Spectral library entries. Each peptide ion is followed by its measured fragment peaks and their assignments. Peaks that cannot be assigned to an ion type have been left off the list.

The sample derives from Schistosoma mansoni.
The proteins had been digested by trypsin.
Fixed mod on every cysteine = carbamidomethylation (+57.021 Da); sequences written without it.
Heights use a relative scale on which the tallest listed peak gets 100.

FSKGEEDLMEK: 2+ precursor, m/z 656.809
	101.108|2 (immonium K)
	102.055|6 (immonium E)
	104.053|10 (immonium M)
	120.081|46 (immonium F)
	129.102|100 (y1-H2O+)
	130.086|13 (y1-NH3+)
	147.113|19 (y1+)
	198.123|3 (int(SK-H2O))
	207.113|11 (a2+)
	216.135|18 (int(SK))
	235.108|2 (b2+)
	258.145|15 (y2-H2O+)
	261.090|3 (int(ME))
	276.156|11 (y2+)
	358.160|2 (int(EDL))
	374.122|2 (int(EED))
	407.196|17 (y3+)
	420.226|2 (b4+)
	431.143|2 (int(GEED))
	520.279|15 (y4+)
	549.268|2 (b5+)
	635.305|3 (y5+)
	764.354|11 (y6+)
	793.339|3 (b7+)
	893.386|5 (y7+)
	906.419|3 (b8+)
	932.404|13 (y8-H2O+)
	950.411|100 (y8+)
	1078.508|16 (y9+)
Chance of being right: 0.99

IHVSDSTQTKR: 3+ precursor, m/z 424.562
	101.071|21 (immonium Q)
	110.072|100 (immonium H)
	175.119|73 (y1+)
	223.156|15 (a2+)
	251.150|84 (b2+)
	350.220|11 (b3+)
	404.262|62 (y3+)
	439.196|14 (int(HVSD))
	515.294|19 (y4-NH3+)
	532.323|47 (y4+)
	621.301|19 (b6-H2O+)
	633.368|16 (y5+)
	720.401|22 (y6+)
	922.460|26 (y8+)
Chance of being right: 0.99

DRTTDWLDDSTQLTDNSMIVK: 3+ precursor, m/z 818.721
	214.155|3 (int(QL-CO))
	217.083|4 (int(TD))
	229.118|5 (int(LD))
	231.061|11 (int(DD))
	242.151|4 (int(QL))
	246.182|18 (y2+)
	272.136|4 (b2+)
	300.083|5 (int(DDS-H2O))
	318.094|5 (int(DDS))
	344.146|7 (int(LDD))
	359.266|7 (y3+)
	446.207|7 (int(NSMI))
	474.233|5 (b4+)
	490.306|8 (y4+)
	577.339|11 (y5+)
	589.258|58 (b5+)
	691.380|14 (y6+)
	775.337|82 (b6+)
	806.405|29 (y7+)
	860.429|7 (a7+)
	888.425|68 (b7+)
	907.455|100 (y8+)
	1003.443|53 (b8+)
	1020.537|58 (y9+)
	1118.477|65 (b9+)
	1148.606|6 (y10+)
	1187.489|17 (b10-H2O+)
	1205.510|14 (b10+)
	1288.541|17 (b11-H2O+)
	1406.611|6 (a12+)
	1434.618|9 (b12+)
Chance of being right: 0.99